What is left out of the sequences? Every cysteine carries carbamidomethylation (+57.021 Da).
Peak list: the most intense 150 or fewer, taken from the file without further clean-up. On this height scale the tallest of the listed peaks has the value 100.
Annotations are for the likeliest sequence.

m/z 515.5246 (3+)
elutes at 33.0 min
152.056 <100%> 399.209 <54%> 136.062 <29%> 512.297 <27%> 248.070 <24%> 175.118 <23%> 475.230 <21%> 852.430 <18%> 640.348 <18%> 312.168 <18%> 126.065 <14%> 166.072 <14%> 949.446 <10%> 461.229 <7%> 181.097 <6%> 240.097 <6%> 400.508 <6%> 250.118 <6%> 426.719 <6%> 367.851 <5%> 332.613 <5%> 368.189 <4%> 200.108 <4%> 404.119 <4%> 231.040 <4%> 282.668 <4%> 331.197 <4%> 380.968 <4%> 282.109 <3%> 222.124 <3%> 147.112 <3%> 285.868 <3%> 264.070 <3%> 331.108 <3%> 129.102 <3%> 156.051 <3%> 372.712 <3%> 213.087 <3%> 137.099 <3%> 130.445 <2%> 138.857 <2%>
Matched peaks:
y1: 175.118
y3: 399.209
y3^2+: 200.108
y4: 512.297
y5: 640.348
y7: 852.430
y7^2+: 426.719
b2: 248.070
y5-NH3^2+: 312.168
y8-H3PO4^2+: 461.229
b3-H3PO4: 331.108
int PD: 213.087
Candidate: SCT[Phospho]PS[Phospho]PDQISHR (confidence 98%)
Calculated monoisotopic mass: 1543.5528 Da
Precursor error: -0.5 ppm
Intensity explained: 42%
Protein match: Zinc finger CCCH-type antiviral protein 1 (ZC3HAV1, Q7Z2W4)
Position in protein: 271-282

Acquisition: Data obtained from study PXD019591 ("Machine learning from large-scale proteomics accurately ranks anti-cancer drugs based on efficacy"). Sample from Homo sapiens. Sample details: material: cancer cell line. Proteolysis was carried out with trypsin. The instrument used was Q Exactive Plus.